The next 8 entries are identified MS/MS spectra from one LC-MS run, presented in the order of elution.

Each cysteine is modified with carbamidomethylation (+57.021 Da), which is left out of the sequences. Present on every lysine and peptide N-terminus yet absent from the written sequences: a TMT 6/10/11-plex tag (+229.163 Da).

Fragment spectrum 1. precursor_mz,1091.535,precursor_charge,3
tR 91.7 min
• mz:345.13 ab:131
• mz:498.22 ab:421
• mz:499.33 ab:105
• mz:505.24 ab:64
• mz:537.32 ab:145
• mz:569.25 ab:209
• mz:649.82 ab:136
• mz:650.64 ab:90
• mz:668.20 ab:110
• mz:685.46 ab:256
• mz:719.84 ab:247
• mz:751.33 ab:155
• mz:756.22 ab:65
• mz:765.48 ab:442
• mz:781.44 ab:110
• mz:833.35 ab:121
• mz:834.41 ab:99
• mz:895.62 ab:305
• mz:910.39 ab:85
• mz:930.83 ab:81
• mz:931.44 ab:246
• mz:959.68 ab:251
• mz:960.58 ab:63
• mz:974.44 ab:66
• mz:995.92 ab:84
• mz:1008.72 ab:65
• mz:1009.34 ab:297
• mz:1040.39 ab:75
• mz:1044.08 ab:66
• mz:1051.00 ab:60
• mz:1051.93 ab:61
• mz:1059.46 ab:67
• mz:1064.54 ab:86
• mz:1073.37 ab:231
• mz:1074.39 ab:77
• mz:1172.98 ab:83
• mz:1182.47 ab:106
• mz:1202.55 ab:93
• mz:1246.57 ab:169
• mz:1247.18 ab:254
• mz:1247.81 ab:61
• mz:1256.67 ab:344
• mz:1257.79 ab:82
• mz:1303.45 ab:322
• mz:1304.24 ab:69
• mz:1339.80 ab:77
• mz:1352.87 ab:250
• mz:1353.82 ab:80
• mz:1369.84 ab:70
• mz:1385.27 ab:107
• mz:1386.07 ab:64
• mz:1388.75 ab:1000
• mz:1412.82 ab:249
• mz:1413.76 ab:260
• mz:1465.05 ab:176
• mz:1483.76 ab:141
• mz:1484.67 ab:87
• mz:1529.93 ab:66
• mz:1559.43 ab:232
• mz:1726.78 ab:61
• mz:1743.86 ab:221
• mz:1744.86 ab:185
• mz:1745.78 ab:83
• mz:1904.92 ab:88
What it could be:
  DCPNKPQACPYAGVGCEELVAPPER 0.99
Measured neutral mass: 3271.583 Da | Order taken from the database: P3-K5, P10-Y11, G15-E17, P22-R25
Matched peaks: 345.13 -> b1 | 498.22 -> y4 | 499.33 -> y4 isotope | 505.24 -> b2 | 537.32 -> b5²⁺ | 569.25 -> y5 | 649.82 -> b7²⁺ | 668.20 -> y6 | 685.46 -> b8²⁺ | 765.48 -> b9²⁺ | 781.44 -> y7 | 895.62 -> b11²⁺ | 910.39 -> y8 | 931.44 -> b12²⁺ | 959.68 -> b13²⁺ | 1009.34 -> b14²⁺ | 1051.93 -> y19²⁺ | 1073.37 -> b5 | 1074.39 -> b5 isotope | 1172.98 -> b17-H2O²⁺ | 1182.47 -> b17²⁺ or y10-NH3 | 1246.57 -> b18²⁺ | 1256.67 -> y11 | 1257.79 -> y11 isotope | 1303.45 -> b19²⁺ | 1352.87 -> b20²⁺ | 1369.84 -> b8 | 1412.82 -> y13 | 1413.76 -> y13 isotope | 1465.05 -> y24²⁺ | 1483.76 -> y14 | 1484.67 -> y14 isotope | 1529.93 -> b9 | 1726.78 -> y16-NH3 | 1743.86 -> y16 | 1744.86 -> y16 isotope

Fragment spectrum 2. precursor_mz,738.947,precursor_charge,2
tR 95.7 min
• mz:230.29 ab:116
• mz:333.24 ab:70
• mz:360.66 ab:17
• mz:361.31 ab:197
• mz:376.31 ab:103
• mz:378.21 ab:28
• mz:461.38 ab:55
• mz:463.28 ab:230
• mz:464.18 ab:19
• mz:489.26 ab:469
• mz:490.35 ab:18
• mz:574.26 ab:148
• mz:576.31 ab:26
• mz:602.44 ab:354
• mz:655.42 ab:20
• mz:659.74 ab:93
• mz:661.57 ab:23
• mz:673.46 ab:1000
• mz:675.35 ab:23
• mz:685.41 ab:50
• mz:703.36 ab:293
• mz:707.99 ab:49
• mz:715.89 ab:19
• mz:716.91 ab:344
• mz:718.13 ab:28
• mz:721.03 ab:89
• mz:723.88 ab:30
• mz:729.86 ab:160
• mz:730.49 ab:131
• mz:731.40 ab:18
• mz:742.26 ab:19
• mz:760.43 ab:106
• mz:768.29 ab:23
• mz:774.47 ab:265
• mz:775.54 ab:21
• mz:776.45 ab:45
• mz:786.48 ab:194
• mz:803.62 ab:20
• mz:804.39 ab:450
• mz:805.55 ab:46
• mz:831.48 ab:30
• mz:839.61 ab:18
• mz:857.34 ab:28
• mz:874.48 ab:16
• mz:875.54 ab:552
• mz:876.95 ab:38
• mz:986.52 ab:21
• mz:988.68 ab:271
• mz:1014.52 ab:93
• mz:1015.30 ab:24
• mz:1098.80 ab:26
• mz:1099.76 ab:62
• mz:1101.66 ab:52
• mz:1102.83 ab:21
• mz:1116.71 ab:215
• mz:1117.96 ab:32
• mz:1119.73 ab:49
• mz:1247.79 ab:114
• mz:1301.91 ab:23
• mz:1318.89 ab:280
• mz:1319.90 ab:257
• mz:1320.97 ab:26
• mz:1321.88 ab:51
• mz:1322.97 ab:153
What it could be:
  MQITTPISK 0.99
Protein match: Integral membrane protein (PAPYR_6444, A0ABQ8UJP0) | Location: 1-9 | Measured neutral mass: 1475.879 Da | Order taken from the database: none
Matched peaks: 333.24 -> a1 | 361.31 -> b1 | 376.31 -> y1 | 461.38 -> a2 | 463.28 -> y2 | 464.18 -> y2 isotope | 489.26 -> b2 | 490.35 -> b2 isotope | 574.26 -> a3 | 576.31 -> y3 | 602.44 -> b3 | 655.42 -> y4-H2O | 673.46 -> y4 | 675.35 -> a4 | 685.41 -> b4-H2O | 703.36 -> b4 | 729.86 -> p-H2O²⁺ | 774.47 -> y5 | 775.54 -> y5 isotope | 776.45 -> a5 | 786.48 -> b5-H2O | 804.39 -> b5 | 805.55 -> b5 isotope | 875.54 -> y6 | 986.52 -> a7 | 988.68 -> y7 | 1014.52 -> b7 | 1098.80 -> y8-H2O | 1099.76 -> y8-NH3 | 1101.66 -> b8 | 1102.83 -> b8 isotope | 1116.71 -> y8

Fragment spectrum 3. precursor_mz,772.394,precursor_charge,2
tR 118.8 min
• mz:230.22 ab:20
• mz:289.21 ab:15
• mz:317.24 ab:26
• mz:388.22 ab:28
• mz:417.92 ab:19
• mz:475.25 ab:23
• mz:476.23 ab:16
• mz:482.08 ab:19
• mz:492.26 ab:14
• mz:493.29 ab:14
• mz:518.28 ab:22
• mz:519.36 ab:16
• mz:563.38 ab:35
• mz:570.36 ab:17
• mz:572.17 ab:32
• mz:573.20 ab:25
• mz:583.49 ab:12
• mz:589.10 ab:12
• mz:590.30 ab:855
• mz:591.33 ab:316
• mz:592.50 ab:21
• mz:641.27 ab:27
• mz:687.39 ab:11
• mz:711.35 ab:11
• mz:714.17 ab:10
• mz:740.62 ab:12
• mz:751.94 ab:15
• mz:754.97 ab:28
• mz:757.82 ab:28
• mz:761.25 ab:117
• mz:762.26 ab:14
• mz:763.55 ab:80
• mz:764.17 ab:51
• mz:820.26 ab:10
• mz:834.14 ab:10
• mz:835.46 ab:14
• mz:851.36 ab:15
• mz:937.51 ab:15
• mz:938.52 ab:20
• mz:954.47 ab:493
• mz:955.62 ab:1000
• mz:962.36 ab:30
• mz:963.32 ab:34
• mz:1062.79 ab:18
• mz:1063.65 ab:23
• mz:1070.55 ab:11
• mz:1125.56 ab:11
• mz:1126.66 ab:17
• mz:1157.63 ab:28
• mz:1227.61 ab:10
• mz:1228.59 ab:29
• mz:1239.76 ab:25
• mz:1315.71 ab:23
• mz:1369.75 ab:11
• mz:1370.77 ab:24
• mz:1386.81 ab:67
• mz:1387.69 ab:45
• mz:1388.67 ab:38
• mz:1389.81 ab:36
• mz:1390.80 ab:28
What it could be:
  SASDPFQYLMR 0.99
Protein match: Haloacid dehalogenase-like hydrolase (PAPYR_8695, A0ABQ8UE70) | Location: 98-108 | Measured neutral mass: 1542.773 Da | Order taken from the database: P5-Q7, L9-R11
Matched peaks: 317.24 -> b1 | 388.22 -> b2 | 475.25 -> b3 | 572.17 -> b4-H2O | 590.30 -> b4 | 591.33 -> b4 isotope | 763.55 -> p-H2O²⁺ | 954.47 -> y7 | 962.36 -> b7 | 1125.56 -> b8

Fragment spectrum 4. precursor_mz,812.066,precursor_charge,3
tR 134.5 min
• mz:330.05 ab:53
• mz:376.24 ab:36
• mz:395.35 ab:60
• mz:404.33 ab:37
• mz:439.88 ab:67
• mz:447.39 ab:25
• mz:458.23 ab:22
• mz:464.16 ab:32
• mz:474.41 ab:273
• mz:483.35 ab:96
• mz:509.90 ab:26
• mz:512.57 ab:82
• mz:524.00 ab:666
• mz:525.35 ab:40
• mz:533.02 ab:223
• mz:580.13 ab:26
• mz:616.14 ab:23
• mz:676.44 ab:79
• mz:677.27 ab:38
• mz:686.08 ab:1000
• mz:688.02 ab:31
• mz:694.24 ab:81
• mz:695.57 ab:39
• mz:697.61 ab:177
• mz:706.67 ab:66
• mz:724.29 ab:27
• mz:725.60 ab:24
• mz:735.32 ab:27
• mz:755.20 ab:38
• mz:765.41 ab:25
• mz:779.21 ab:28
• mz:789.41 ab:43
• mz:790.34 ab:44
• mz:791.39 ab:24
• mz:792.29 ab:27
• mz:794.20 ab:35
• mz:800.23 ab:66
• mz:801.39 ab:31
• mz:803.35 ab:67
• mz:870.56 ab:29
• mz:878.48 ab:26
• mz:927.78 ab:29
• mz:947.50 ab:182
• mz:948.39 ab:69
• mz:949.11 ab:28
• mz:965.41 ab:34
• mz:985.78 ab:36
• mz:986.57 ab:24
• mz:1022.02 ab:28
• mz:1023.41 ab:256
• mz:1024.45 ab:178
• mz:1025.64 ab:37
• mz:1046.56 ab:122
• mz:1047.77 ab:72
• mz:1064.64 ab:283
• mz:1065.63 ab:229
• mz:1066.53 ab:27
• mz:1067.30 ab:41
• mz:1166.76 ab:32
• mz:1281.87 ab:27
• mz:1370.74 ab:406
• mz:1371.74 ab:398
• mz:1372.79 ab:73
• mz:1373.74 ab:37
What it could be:
  EFTSIASVPSYPSDFICER 0.90
Protein match: DENN (AEX-3) domain (PAPYR_1368, A0ABQ8UUY3) | Location: 43-61 | Measured neutral mass: 2433.176 Da | Order taken from the database: E1-S4, I5-A6, P9-Y11, P12-D14, F15-I16, C17-R19
Matched peaks: 464.16 -> y3 | 483.35 -> b7²⁺ | 512.57 -> y8²⁺ | 533.02 -> b8²⁺ | 676.44 -> b4-H2O | 677.27 -> b4-H2O isotope | 686.08 -> y11²⁺ | 694.24 -> b4 | 697.61 -> b11-H2O²⁺ | 724.29 -> y5 | 735.32 -> y12²⁺ | 878.48 -> b6 | 947.50 -> b7-H2O | 948.39 -> b7-H2O isotope | 1023.41 -> y8 | 1024.45 -> y8 isotope | 1046.56 -> b8-H2O | 1064.64 -> b8 | 1065.63 -> b8 isotope | 1370.74 -> y11 | 1371.74 -> y11 isotope

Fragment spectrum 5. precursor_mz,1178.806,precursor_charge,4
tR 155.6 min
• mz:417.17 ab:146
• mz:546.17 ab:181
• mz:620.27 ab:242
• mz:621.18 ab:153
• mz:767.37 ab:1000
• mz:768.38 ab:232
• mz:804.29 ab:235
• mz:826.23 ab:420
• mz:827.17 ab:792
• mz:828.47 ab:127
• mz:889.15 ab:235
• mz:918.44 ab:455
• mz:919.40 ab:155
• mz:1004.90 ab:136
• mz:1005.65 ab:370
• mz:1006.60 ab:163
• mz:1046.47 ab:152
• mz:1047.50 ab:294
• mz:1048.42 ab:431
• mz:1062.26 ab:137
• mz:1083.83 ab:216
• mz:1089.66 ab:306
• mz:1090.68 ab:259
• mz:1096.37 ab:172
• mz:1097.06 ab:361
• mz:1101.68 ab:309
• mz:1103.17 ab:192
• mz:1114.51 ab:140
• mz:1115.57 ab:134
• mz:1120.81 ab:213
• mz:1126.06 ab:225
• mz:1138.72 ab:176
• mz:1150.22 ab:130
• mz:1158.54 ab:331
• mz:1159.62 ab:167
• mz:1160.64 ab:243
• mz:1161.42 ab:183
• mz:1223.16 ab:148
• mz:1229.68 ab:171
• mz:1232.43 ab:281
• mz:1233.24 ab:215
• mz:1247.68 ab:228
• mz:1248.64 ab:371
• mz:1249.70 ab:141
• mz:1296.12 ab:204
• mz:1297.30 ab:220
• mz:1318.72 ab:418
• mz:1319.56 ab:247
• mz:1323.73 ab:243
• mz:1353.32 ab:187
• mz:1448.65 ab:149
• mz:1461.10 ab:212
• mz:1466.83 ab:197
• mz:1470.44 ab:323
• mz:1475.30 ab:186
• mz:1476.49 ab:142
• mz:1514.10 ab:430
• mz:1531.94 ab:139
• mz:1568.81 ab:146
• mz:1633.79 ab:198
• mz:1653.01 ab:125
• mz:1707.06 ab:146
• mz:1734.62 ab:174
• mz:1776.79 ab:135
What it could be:
  IYNFPPQAYEQALDELQTSDQQQSQLEAAEENEEELER 0.90
Protein match: Protein MAK16 homolog (PAPYR_2647, A0ABQ8URN0) | Location: 176-213 | Measured neutral mass: 4711.195 Da | Order taken from the database: I1-N3, P5-Q7, E10-L16, T18-E27, A29-E30, L36-R38
Matched peaks: 417.17 -> y3 | 546.17 -> y4 | 620.27 -> b3 | 767.37 -> b4 | 768.38 -> b4 isotope | 804.29 -> y6 | 918.44 -> y7 | 919.40 -> y7 isotope | 1047.50 -> y8 | 1089.66 -> b7 | 1090.68 -> b7 isotope | 1158.54 -> y9-H2O | 1159.62 -> y9-H2O isotope | 1160.64 -> b8 | 1232.43 -> y21²⁺ | 1247.68 -> y10 | 1296.12 -> y22²⁺ | 1318.72 -> y11 | 1319.56 -> y11 isotope | 1323.73 -> b9 | 1633.79 -> b12-H2O or b26²⁺ | 1776.79 -> y30²⁺

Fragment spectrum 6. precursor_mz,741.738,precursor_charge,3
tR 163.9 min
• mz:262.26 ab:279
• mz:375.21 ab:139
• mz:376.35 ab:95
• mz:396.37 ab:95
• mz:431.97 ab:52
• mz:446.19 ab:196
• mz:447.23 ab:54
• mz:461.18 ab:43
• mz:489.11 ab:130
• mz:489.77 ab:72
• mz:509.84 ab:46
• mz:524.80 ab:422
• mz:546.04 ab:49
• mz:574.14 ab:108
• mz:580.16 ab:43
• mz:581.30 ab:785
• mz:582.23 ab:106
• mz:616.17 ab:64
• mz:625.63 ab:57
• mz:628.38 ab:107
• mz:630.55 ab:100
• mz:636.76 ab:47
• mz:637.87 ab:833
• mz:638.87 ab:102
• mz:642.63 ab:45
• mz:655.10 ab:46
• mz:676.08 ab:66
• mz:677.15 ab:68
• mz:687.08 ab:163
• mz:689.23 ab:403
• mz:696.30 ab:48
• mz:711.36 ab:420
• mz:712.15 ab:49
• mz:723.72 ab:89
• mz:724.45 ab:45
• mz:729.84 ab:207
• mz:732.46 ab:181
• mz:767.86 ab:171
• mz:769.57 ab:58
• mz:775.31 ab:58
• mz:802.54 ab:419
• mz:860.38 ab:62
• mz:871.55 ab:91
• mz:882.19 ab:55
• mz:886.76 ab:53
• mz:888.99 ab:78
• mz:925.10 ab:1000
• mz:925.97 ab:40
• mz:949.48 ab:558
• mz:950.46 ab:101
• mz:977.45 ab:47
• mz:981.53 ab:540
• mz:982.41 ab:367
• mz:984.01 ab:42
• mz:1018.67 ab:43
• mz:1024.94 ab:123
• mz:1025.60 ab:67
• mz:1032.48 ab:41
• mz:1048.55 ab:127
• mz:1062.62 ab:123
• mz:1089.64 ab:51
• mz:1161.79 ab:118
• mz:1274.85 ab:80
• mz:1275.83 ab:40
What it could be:
  AAQQYADALLFIDQAISR 0.99
Protein match: Peptidase c14 caspase catalytic subunit p20 (PAPYR_9199, A0ABQ8U8X9) | Location: 542-559 | Measured neutral mass: 2222.192 Da | Order taken from the database: A1-Q4, A6-D7
Matched peaks: 262.26 -> y2 | 375.21 -> y3 | 396.37 -> b5²⁺ | 446.19 -> y4 | 447.23 -> y4 isotope | 524.80 -> b8²⁺ | 574.14 -> y5 | 581.30 -> b9²⁺ | 628.38 -> b4 | 637.87 -> b10²⁺ | 689.23 -> y6 | 711.36 -> b11²⁺ | 767.86 -> b12²⁺ | 802.54 -> y7 | 925.10 -> b15²⁺ | 949.48 -> y8 | 950.46 -> y8 isotope | 977.45 -> b7 | 981.53 -> b16²⁺ | 1024.94 -> b17²⁺ | 1048.55 -> b8 | 1062.62 -> y9 | 1161.79 -> b9 | 1274.85 -> b10 | 1275.83 -> b10 isotope

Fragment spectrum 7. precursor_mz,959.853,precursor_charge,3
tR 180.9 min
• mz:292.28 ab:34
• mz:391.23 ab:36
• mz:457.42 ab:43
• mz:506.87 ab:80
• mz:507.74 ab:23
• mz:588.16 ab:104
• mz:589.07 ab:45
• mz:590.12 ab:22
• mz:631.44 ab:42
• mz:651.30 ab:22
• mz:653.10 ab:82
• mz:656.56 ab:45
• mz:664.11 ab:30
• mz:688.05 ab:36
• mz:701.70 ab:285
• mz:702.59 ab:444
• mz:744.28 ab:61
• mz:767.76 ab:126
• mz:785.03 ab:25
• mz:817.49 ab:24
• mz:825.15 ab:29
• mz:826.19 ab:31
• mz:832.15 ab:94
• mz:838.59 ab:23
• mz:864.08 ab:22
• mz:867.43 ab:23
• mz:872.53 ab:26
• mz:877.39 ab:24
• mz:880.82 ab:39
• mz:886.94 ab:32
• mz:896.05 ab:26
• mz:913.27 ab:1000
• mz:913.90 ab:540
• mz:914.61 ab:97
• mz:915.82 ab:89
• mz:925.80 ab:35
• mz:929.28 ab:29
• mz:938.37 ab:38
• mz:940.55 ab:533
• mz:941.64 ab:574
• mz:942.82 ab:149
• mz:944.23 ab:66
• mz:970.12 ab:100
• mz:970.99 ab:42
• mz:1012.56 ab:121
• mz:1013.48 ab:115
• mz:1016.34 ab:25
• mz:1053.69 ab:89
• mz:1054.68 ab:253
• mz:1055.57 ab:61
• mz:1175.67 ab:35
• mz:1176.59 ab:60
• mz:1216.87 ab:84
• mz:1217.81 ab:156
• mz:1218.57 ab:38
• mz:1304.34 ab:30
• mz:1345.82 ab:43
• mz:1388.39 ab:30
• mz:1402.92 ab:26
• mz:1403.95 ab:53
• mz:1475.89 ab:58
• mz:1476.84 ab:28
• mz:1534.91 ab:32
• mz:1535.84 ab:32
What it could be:
  VAQQQEVYQVMQYIPVIEDIVR 0.90
Protein match: Uncharacterized protein (PAPYR_829, A0ABQ8UW42) | Location: 543-564 | Measured neutral mass: 2876.537 Da | Order taken from the database: V1-Q4, Q5-V7, Y8-V10, P15-I17, E18-R22
Matched peaks: 506.87 -> b7²⁺ | 631.44 -> y5 | 656.56 -> b4 | 767.76 -> b11²⁺ | 913.27 -> b13²⁺ | 940.55 -> y8 | 1012.56 -> b7 | 1053.69 -> y9 | 1216.87 -> y10 | 1402.92 -> b10 | 1475.89 -> y12 | 1476.84 -> y12 isotope

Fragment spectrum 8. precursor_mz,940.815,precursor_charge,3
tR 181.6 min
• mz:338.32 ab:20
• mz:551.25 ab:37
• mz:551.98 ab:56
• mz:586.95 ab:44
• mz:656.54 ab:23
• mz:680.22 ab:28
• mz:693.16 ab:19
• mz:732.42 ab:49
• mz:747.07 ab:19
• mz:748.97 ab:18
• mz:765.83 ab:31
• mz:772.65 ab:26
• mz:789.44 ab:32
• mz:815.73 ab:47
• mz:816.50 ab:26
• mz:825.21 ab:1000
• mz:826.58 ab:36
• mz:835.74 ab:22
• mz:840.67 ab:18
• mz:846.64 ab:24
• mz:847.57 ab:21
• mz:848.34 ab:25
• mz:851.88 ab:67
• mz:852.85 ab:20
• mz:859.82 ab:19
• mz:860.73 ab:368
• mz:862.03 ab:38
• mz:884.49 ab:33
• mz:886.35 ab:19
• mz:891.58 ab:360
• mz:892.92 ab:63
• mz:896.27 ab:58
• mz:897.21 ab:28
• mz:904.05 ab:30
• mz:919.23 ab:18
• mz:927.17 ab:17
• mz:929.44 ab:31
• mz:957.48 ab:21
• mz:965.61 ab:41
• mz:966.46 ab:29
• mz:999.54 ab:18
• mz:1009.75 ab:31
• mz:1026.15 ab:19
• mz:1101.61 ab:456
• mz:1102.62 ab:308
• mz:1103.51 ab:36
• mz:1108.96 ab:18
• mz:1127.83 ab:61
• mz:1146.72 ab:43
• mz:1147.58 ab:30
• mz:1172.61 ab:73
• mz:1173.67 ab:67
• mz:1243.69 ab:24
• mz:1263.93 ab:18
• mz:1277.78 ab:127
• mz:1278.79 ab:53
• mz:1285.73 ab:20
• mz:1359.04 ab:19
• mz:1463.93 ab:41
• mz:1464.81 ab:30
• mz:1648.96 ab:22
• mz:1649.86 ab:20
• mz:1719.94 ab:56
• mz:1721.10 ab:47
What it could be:
  LVLDDVDFMWNAAPLPNLGGDYR 0.99
Protein match: Alpha amylase domain protein (PAPYR_9735, A0ABQ8UBC4) | Location: 70-92 | Measured neutral mass: 2819.423 Da | Order taken from the database: L1-V6, D7-F8, P14-L15, P16-L18, G19-D21, Y22-R23
Matched peaks: 338.32 -> y2 | 586.95 -> y11²⁺ | 772.65 -> y14²⁺ | 789.44 -> b11²⁺ | 825.21 -> b12²⁺ | 860.73 -> b13²⁺ | 884.49 -> b6 | 891.58 -> y8 | 965.61 -> b15²⁺ | 1009.75 -> y18-H2O²⁺ | 1101.61 -> y10 | 1102.62 -> y10 isotope | 1127.83 -> b18²⁺ | 1146.72 -> b8 | 1147.58 -> b8 isotope | 1172.61 -> y11 | 1173.67 -> y11 isotope | 1243.69 -> y12 | 1277.78 -> b9 | 1278.79 -> b9 isotope | 1463.93 -> b10 | 1464.81 -> b10 isotope | 1648.96 -> b12 | 1649.86 -> b12 isotope | 1719.94 -> b13 | 1721.10 -> b13 isotope

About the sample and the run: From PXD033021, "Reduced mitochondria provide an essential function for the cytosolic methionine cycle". Organism of origin: Paratrimastix pyriformis. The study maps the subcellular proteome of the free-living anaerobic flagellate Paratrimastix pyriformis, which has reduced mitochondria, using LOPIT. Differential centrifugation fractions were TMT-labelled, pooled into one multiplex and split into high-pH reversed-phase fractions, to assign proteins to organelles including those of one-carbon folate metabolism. Conditions of this sample: material: cells; tmt channels: differential centrifugation subcellular fractions (LOPIT). Digested with trypsin. For these measurements the instrument was Orbitrap Fusion and fragmentation was done by CID. MS2 resolution: low (0.5 m/z tolerance).